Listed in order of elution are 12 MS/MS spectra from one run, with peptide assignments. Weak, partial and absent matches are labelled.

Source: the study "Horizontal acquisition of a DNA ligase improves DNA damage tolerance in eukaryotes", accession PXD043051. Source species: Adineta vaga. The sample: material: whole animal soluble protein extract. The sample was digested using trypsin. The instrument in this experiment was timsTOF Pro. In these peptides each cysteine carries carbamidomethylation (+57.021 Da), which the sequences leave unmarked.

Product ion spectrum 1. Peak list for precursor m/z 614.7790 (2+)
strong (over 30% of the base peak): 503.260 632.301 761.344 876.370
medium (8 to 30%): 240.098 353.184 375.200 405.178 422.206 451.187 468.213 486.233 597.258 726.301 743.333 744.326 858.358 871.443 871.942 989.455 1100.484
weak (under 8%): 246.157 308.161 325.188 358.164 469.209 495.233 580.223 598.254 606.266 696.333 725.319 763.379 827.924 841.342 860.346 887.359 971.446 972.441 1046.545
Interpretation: [Glu->pyro-Glu]-EQLDEEQEAR (prob. 75%)
Precursor neutral mass: 1227.543 Da
Identified fragments:
b2+: 240.098
y2+: 246.157
a3+: 325.188
b3+: 353.184
int LDE: 358.164
y3+: 375.200
b4-NH3+: 451.187
b4+: 468.213
y4-NH3+: 486.233
y8++: 495.233
y4+: 503.260
b5-NH3+: 580.223
b5+: 597.258
p-NH3++: 606.266
y5+: 632.301
b6+: 726.301
y6-H2O+: 743.333
y6-NH3+: 744.326
y6+: 761.344
y7-H2O+: 858.358
y7+: 876.370
y8-H2O+: 971.446
y8-NH3+: 972.441
y8+: 989.455
y9-NH3+: 1100.484

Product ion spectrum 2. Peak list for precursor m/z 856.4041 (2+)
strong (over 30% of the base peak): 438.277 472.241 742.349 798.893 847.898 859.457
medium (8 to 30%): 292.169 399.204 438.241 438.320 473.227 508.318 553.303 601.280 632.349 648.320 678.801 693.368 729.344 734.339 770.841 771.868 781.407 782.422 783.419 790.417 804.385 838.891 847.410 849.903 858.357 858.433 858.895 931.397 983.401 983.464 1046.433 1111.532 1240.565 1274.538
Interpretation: unassigned
Precursor neutral mass: 1710.794 Da

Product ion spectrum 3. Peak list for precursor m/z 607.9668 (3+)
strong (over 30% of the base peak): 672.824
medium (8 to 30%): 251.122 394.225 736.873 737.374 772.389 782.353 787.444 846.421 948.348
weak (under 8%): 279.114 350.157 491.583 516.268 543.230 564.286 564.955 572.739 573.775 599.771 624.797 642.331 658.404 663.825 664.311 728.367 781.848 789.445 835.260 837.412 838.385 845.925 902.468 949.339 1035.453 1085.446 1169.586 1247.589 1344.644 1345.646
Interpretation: unidentified
Precursor neutral mass: 1820.879 Da

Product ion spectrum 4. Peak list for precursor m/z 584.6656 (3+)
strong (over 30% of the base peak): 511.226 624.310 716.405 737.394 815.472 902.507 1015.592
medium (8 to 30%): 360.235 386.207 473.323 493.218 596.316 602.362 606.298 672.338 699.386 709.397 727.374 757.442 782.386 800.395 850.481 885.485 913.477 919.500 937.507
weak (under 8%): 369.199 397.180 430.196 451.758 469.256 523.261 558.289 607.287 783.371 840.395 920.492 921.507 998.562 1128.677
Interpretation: THASNLLLSVNE[Methyl]VGKR (prob. 60%) / THASNLLLSVNEVGK[Methyl]R (prob. 15%)
Precursor neutral mass: 1750.975 Da
Identified fragments (best match):
y3+: 360.235
b7++: 369.199
b4+: 397.180
y8++: 451.758
b9++: 469.256
b5-H2O+: 493.218
b5+: 511.226
a6+: 596.316
y5+: 602.362
b6-H2O+: 606.298
b6-NH3+: 607.287
b6+: 624.310
y6-NH3+: 699.386
a7+: 709.397
y6+: 716.405
b7+: 737.394
y14++: 757.442
y7+: 815.472
b8+: 850.481
y8-NH3+: 885.485
y8+: 902.507
b9-H2O+: 919.500
b9-NH3+: 920.492
b9+: 937.507
y9-NH3+: 998.562
y9+: 1015.592
y10+: 1128.677

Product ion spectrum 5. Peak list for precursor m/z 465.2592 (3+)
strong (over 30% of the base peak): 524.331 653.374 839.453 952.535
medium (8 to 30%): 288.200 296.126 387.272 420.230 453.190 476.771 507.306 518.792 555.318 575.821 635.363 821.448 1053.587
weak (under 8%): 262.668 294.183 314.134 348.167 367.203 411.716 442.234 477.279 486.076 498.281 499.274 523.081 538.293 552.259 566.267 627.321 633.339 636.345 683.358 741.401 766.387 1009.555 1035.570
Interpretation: KDPTLWEHVLR (prob. 75%)
Precursor neutral mass: 1392.756 Da
Identified fragments:
y4++: 262.668
y2+: 288.200
int DPT-H2O: 296.126
int DPT: 314.134
y3+: 387.272
y6-NH3++: 411.716
y6++: 420.230
b4+: 442.234
int WEH: 453.190
y7++: 476.771
y4-NH3+: 507.306
y8-NH3++: 518.792
y4+: 524.331
b5-NH3+: 538.293
int WEHV: 552.259
b5+: 555.318
y9++: 575.821
y10++: 633.339
y5-H2O+: 635.363
y5-NH3+: 636.345
y5+: 653.374
b6+: 741.401
y6-H2O+: 821.448
y6+: 839.453
y7+: 952.535
y8-H2O+: 1035.570
y8+: 1053.587

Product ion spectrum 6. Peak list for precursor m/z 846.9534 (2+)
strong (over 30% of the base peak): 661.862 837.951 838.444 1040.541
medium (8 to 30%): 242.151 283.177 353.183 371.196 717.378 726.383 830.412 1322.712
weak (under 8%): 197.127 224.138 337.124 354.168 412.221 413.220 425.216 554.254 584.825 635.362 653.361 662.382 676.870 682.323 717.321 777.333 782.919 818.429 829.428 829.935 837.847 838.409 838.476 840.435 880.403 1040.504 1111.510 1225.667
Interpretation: unassigned
Precursor neutral mass: 1691.892 Da

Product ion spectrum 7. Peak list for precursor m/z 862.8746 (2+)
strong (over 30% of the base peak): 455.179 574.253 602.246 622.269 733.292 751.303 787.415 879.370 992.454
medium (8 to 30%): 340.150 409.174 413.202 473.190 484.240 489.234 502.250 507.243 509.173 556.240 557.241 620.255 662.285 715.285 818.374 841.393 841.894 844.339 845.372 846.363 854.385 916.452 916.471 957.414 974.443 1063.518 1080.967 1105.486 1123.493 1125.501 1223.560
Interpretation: EIDDFMIQE[Dehydrated]DGTDSK (prob. 30%) / EID[Dehydrated]DFMIQEDGTDSK (prob. 10%) / EIDD[Dehydrated]FMIQEDGTDSK (prob. 10%) / E[Dehydrated]IDDFMIQEDGTDSK (prob. 10%)
Precursor neutral mass: 1723.735 Da
Identified fragments (best match):
b3-H2O+: 340.150
b4-H2O+: 455.179
b4+: 473.190
y5-H2O+: 489.234
y5+: 507.243
int DDFM: 509.173
b5-H2O+: 602.246
b5+: 620.255
y6+: 622.269
y7-H2O+: 715.285
b6+: 751.303
y8-NH3+: 844.339
b7-H2O+: 846.363
y9-NH3+: 957.414
y9+: 974.443
y10+: 1105.486

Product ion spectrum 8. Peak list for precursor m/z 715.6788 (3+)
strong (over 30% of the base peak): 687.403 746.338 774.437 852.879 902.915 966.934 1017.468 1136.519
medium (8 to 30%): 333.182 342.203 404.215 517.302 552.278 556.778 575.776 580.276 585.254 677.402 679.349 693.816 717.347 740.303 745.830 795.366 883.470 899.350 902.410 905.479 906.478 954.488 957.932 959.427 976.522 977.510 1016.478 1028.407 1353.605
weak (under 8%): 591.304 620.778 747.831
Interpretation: not identified
Precursor neutral mass: 2144.015 Da

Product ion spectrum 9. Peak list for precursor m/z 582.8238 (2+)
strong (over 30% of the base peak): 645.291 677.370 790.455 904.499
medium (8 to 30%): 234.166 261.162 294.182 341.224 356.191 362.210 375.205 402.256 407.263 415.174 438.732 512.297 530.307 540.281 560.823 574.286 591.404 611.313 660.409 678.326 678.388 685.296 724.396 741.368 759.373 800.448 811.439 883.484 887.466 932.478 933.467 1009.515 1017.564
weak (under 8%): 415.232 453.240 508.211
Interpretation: FLTD[Dehydrated]DAILFK (prob. 30%) / FLTDD[Dehydrated]AILFK (prob. 30%) / FLT[Dehydrated]DDAILFK (prob. 15%) / FLNIYLPER (prob. 10%)
Precursor neutral mass: 1163.633 Da
Identified fragments (best match):
b2+: 261.162
y2+: 294.182
b3+: 362.210
y3+: 407.263
b6+: 645.291
y9+: 1017.564

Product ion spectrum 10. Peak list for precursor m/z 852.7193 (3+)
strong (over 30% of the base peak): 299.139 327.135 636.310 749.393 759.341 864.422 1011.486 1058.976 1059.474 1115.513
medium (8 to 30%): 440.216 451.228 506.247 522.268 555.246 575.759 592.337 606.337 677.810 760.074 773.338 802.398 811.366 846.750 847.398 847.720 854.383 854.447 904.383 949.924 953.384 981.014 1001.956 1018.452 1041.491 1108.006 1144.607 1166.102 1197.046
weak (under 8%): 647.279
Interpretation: YYIDCTHPVED[Dehydrated]GIFDLNAFER (prob. 45%) / YYIDCTHPVE[Dehydrated]DGIFDLNAFER (prob. 40%)
Precursor neutral mass: 2555.136 Da
Identified fragments (best match):
a2+: 299.139
b2+: 327.135
b3+: 440.216
y3+: 451.228
y8++: 506.247
y4+: 522.268
b4+: 555.246
y5+: 636.310
y6+: 749.393
b13++: 773.338
y14++: 802.398
y7-NH3+: 847.398
y7+: 864.422
b15++: 904.383
b7+: 953.384
y8+: 1011.486
y18++: 1058.976
y18++ iso1: 1059.474
y19++: 1115.513
y20++: 1197.046

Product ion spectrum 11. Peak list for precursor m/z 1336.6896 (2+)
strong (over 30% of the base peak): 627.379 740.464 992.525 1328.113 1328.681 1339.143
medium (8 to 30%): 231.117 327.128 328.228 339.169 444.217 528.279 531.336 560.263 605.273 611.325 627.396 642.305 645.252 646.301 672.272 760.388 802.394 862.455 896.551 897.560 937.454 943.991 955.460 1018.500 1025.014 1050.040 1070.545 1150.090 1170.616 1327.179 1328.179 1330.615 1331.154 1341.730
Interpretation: unassigned
Precursor neutral mass: 2671.365 Da

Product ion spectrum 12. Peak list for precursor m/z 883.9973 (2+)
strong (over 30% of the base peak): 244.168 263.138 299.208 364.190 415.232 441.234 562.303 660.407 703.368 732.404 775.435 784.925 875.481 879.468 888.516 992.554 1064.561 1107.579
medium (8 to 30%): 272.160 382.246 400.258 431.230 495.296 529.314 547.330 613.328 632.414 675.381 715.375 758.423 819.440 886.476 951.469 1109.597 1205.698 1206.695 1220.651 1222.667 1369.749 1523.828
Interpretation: no reliable match
Precursor neutral mass: 1765.980 Da